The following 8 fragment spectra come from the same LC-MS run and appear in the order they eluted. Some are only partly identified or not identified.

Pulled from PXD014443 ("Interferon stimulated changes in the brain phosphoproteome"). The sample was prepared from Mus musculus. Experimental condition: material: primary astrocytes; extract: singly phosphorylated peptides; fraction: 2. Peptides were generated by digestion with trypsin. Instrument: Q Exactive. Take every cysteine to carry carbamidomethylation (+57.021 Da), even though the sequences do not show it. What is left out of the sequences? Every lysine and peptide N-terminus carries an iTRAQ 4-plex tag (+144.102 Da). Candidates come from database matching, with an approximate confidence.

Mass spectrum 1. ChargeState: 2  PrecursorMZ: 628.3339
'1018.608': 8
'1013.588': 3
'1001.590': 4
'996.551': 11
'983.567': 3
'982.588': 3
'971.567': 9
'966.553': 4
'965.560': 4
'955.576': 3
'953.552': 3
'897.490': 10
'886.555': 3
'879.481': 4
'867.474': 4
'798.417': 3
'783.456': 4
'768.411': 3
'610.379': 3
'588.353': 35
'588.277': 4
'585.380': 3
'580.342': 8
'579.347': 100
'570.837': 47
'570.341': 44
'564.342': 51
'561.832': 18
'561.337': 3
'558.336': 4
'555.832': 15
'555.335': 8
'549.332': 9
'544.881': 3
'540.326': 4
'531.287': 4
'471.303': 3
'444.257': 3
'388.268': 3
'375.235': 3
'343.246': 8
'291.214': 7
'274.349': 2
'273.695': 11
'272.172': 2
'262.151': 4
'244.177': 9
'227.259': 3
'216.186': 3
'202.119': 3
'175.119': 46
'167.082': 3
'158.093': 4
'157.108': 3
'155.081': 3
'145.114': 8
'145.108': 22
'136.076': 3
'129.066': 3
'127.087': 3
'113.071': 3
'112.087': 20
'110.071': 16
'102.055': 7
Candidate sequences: {"VVQRSS(ph)LSR": "fair", "VVQRS(ph)SLSR": "speculative"}
These differ only in where the modification sits.
Explained peaks for the leading candidate:
| m/z | ion |
|---|---|
| 112.087 | Imm-R-NH3 |
| 145.108 | cleaved tag |
| 157.108 | y1-H2O |
| 158.093 | y1-NH3 |
| 175.119 | y1 |
| 216.186 | a1 |
| 244.177 | b1 |
| 262.151 | y2 |
| 343.246 | b2 |
| 375.235 | y3 |
| 444.257 | y4-H3PO4 |
| 471.303 | b3 |
| 531.287 | y5-H3PO4 |
| 579.347 | p-H3PO4^2 |
| 610.379 | b4-NH3 |
| 783.456 | b6-H3PO4 |
| 983.567 | b8-H3PO4 |

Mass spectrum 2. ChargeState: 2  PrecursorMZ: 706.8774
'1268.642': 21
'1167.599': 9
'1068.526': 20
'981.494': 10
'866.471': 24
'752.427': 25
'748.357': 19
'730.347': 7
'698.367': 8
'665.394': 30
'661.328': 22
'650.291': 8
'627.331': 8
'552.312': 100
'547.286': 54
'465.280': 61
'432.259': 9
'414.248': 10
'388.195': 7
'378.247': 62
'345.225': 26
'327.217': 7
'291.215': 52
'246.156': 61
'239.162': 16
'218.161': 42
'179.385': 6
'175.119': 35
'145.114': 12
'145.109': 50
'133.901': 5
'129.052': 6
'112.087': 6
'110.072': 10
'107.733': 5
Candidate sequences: {"TVSDNSLSSSK": "firm"}
Explained peaks:
| m/z | ion |
|---|---|
| 145.109 | cleaved tag |
| 218.161 | a1 |
| 246.156 | b1 |
| 291.215 | y1 |
| 327.217 | b2-H2O |
| 345.225 | b2 |
| 378.247 | y2 |
| 414.248 | b3-H2O |
| 432.259 | b3 |
| 465.280 | y3 |
| 547.286 | b4 |
| 552.312 | y4 |
| 661.328 | b5 |
| 665.394 | y5 |
| 698.367 | p-NH3^2 |
| 730.347 | b6-H2O |
| 748.357 | b6 |
| 752.427 | y6 |
| 866.471 | y7 |
| 981.494 | y8 |
| 1068.526 | y9 |
| 1167.599 | y10 |

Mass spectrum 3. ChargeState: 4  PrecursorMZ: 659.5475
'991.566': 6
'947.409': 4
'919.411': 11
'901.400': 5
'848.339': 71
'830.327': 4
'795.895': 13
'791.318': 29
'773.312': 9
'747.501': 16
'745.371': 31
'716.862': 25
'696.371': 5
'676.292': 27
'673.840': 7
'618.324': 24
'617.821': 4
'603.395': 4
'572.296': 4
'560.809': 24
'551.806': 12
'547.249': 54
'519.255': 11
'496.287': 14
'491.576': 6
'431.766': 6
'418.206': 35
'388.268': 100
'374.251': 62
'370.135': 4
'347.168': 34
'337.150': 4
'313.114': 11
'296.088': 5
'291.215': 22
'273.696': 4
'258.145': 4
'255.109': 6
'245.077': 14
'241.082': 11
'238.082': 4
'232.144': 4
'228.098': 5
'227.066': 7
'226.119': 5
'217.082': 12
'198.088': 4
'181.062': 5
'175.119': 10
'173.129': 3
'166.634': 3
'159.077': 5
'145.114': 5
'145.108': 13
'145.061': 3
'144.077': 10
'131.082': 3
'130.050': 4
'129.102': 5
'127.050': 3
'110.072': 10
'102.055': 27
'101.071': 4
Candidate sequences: {"SDAEEDGVTGS(ph)QDEEDSKPK": "good"}
Explained peaks:
| m/z | ion |
|---|---|
| 101.071 | Imm-Q |
| 102.055 | Imm-E |
| 131.082 | int TG-CO |
| 145.108 | cleaved tag |
| 159.077 | int TG |
| 217.082 | int ED-CO |
| 227.066 | int ED-H2O |
| 232.144 | b1 |
| 245.077 | int ED |
| 258.145 | int GVT |
| 291.215 | y1 |
| 347.168 | b2 |
| 374.251 | y4^2 |
| 388.268 | y2 |
| 418.206 | b3 |
| 431.766 | y5^2 |
| 496.287 | y6^2 |
| 519.255 | a4 |
| 547.249 | b4 |
| 551.806 | y7-H2O^2 |
| 560.809 | y7^2 |
| 618.324 | y8^2 |
| 673.840 | y9-NH3^2 |
| 676.292 | b5 |
| 716.862 | y10-H3PO4^2 |
| 745.371 | y11-H3PO4^2 |
| 747.501 | y4 |
| 773.312 | b6-H2O |
| 791.318 | b6 |
| 795.895 | y12-H3PO4^2 |
| 830.327 | b7-H2O |
| 848.339 | b7 |
| 919.411 | a8 |
| 947.409 | b8 |
| 991.566 | y6 |

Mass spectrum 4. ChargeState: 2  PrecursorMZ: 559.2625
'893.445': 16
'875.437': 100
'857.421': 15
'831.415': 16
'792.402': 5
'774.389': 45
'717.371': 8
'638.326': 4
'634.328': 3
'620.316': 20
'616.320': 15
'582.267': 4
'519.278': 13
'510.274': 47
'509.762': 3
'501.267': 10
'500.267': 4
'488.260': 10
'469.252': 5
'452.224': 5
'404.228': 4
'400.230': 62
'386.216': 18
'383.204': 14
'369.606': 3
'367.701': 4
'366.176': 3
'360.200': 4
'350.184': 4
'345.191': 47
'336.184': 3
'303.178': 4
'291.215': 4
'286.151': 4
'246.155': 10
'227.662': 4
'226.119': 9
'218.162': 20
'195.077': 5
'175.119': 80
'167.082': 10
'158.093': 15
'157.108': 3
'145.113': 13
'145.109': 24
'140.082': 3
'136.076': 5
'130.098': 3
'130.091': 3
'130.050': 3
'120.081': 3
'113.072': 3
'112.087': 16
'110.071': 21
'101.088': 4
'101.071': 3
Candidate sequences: {"TGTFS(ph)PQR": "firm"}
Explained peaks:
| m/z | ion |
|---|---|
| 101.071 | Imm-Q |
| 112.087 | Imm-R-NH3 |
| 120.081 | Imm-F |
| 145.109 | cleaved tag |
| 157.108 | y1-H2O |
| 158.093 | y1-NH3 |
| 175.119 | y1 |
| 218.162 | a1 |
| 226.119 | int PQ |
| 246.155 | b1 |
| 286.151 | y2-NH3 |
| 303.178 | b2 |
| 383.204 | y3-NH3 |
| 386.216 | b3-H2O |
| 400.230 | y3 |
| 404.228 | b3 |
| 469.252 | y4-H3PO4 |
| 510.274 | p-H3PO4^2 |
| 616.320 | y5-H3PO4 |
| 620.316 | b5-H3PO4 |
| 717.371 | b6-H3PO4 |
| 774.389 | y7-H3PO4 |

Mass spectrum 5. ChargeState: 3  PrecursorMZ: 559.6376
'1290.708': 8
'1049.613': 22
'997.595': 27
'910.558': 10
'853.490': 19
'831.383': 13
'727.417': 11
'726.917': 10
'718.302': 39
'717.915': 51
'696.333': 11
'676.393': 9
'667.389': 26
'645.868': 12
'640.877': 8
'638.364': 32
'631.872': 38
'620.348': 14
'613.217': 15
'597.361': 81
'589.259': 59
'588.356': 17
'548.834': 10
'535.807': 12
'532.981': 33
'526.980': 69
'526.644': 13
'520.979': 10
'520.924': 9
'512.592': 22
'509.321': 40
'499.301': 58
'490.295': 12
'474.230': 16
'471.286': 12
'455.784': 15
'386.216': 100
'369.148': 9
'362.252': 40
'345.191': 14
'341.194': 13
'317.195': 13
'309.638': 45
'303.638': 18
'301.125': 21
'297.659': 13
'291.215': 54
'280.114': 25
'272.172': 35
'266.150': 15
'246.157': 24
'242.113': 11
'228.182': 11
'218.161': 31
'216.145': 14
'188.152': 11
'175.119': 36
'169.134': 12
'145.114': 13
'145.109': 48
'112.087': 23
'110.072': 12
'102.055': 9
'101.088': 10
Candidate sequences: {"TAS(ph)PVSKEFAK": "firm"}
Explained peaks:
| m/z | ion |
|---|---|
| 102.055 | Imm-E |
| 145.109 | cleaved tag |
| 218.161 | a1 |
| 246.157 | b1 |
| 291.215 | y1 |
| 317.195 | b2 |
| 362.252 | y2 |
| 386.216 | b3-H3PO4 |
| 455.784 | y5^2 |
| 471.286 | b7-H3PO4^2 |
| 490.295 | y6-H2O^2 |
| 499.301 | y6^2 |
| 509.321 | y3 |
| 526.980 | p-H3PO4^3 |
| 535.807 | b8-H3PO4^2 |
| 548.834 | y7^2 |
| 588.356 | y8-H2O^2 |
| 597.361 | y8^2 |
| 620.348 | y4-H2O |
| 631.872 | y9-H3PO4^2 |
| 638.364 | y4 |
| 667.389 | y10-H3PO4^2 |
| 910.558 | y5 |
| 997.595 | y6 |

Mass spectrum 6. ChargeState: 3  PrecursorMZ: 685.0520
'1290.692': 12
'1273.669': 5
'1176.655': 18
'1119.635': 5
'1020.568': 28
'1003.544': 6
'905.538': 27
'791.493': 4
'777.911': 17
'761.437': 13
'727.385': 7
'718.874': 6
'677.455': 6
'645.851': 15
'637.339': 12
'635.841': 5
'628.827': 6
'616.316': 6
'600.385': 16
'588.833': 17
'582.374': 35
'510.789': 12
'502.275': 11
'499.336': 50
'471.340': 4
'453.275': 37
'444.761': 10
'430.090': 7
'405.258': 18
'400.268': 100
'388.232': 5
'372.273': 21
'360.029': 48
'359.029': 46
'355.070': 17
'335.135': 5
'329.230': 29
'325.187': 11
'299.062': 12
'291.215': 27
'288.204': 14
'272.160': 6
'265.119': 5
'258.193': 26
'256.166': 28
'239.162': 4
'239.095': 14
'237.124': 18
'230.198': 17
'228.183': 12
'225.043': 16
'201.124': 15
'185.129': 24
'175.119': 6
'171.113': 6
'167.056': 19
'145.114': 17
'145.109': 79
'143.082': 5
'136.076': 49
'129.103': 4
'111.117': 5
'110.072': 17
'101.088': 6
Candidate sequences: {"LAAVTYNGVDNNKNK": "firm"}
Explained peaks:
| m/z | ion |
|---|---|
| 136.076 | Imm-Y |
| 143.082 | int AA |
| 145.109 | cleaved tag |
| 171.113 | int AV |
| 201.124 | int VT |
| 230.198 | a1 |
| 237.124 | int TY-CO |
| 258.193 | b1 |
| 265.119 | int TY |
| 272.160 | int AVT |
| 291.215 | y1 |
| 329.230 | b2 |
| 335.135 | int YNG |
| 372.273 | a3 |
| 388.232 | y2-NH3 |
| 400.268 | b3 |
| 405.258 | y2 |
| 444.761 | y5-NH3^2 |
| 453.275 | y5^2 |
| 471.340 | a4 |
| 499.336 | b4 |
| 502.275 | y6-NH3^2 |
| 510.789 | y6^2 |
| 582.374 | b5-H2O |
| 588.833 | y8^2 |
| 600.385 | b5 |
| 616.316 | int DNNK |
| 637.339 | y9-NH3^2 |
| 645.851 | y9^2 |
| 677.455 | y3 |
| 718.874 | y10-NH3^2 |
| 727.385 | y10^2 |
| 777.911 | y11^2 |
| 791.493 | y4 |
| 905.538 | y5 |
| 1003.544 | y6-NH3 |
| 1020.568 | y6 |
| 1119.635 | y7 |
| 1176.655 | y8 |
| 1273.669 | y9-NH3 |
| 1290.692 | y9 |

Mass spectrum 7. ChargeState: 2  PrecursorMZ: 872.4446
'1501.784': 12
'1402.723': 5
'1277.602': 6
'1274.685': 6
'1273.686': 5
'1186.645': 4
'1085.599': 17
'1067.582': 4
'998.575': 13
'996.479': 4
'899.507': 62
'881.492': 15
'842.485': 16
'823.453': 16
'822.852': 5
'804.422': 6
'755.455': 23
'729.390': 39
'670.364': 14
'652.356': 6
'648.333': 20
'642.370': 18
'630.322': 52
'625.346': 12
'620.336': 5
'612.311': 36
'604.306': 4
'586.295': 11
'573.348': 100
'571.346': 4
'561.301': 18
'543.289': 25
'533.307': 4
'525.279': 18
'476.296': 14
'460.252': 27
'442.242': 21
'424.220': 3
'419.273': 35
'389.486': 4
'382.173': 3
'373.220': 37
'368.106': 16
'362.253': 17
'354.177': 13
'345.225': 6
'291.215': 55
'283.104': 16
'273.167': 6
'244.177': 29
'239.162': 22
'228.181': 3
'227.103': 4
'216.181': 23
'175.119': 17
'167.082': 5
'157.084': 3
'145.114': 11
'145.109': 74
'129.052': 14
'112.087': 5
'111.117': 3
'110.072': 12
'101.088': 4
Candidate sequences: {"VESTSVGSIS(ph)PGGAK": "firm"}
Explained peaks:
| m/z | ion |
|---|---|
| 145.109 | cleaved tag |
| 216.181 | a1 |
| 244.177 | b1 |
| 291.215 | y1 |
| 345.225 | a2 |
| 362.253 | y2 |
| 373.220 | b2 |
| 419.273 | y3 |
| 442.242 | b3-H2O |
| 460.252 | b3 |
| 476.296 | y4 |
| 533.307 | a4 |
| 543.289 | b4-H2O |
| 561.301 | b4 |
| 573.348 | y5 |
| 620.336 | a5 |
| 630.322 | b5-H2O |
| 642.370 | y6-H3PO4 |
| 648.333 | b5 |
| 729.390 | b6-H2O |
| 755.455 | y7-H3PO4 |
| 804.422 | b7 |
| 823.453 | p-H3PO4^2 |
| 842.485 | y8-H3PO4 |
| 899.507 | y9-H3PO4 |
| 998.575 | y10-H3PO4 |
| 1085.599 | y11-H3PO4 |
| 1186.645 | y12-H3PO4 |
| 1273.686 | y13-H3PO4 |
| 1274.685 | y13-H3PO4 M+1 |
| 1402.723 | y14-H3PO4 |

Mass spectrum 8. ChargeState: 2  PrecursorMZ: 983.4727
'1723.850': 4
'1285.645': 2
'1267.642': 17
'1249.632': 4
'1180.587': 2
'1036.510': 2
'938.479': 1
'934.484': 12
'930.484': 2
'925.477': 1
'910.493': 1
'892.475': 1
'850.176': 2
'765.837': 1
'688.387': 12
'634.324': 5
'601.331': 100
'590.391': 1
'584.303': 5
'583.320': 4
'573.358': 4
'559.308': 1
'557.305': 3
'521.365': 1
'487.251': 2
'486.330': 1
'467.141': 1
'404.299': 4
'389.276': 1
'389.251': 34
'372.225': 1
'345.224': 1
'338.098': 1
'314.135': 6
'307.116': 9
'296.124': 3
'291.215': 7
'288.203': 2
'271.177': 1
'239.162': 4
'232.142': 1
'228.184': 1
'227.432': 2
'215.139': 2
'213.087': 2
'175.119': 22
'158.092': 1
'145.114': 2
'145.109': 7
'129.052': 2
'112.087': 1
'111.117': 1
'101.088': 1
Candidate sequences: {"SKS(ph)DSYTLDPDTLR": "good", "S(ph)KSDSYTLDPDTLR": "speculative"}
These differ only in where the modification sits.
Explained peaks for the leading candidate:
| m/z | ion |
|---|---|
| 112.087 | Imm-R-NH3 |
| 145.109 | cleaved tag |
| 158.092 | y1-NH3 |
| 175.119 | y1 |
| 213.087 | int DP |
| 215.139 | int TL |
| 232.142 | b1 |
| 271.177 | y2-NH3 |
| 288.203 | y2 |
| 296.124 | int PDT-H2O |
| 314.135 | int PDT |
| 372.225 | y3-NH3 |
| 389.251 | y3 |
| 486.330 | b2-H2O |
| 487.251 | y4-NH3 |
| 573.358 | b3-H3PO4 |
| 583.320 | y5-H2O |
| 584.303 | y5-NH3 |
| 601.331 | y5 |
| 634.324 | b9-H3PO4^2 |
| 688.387 | b4-H3PO4 |
| 930.484 | y8 |
| 934.484 | p-H3PO4^2 |
| 938.479 | b6-H3PO4 |
| 1180.587 | y10 |
| 1267.642 | b9-H3PO4 |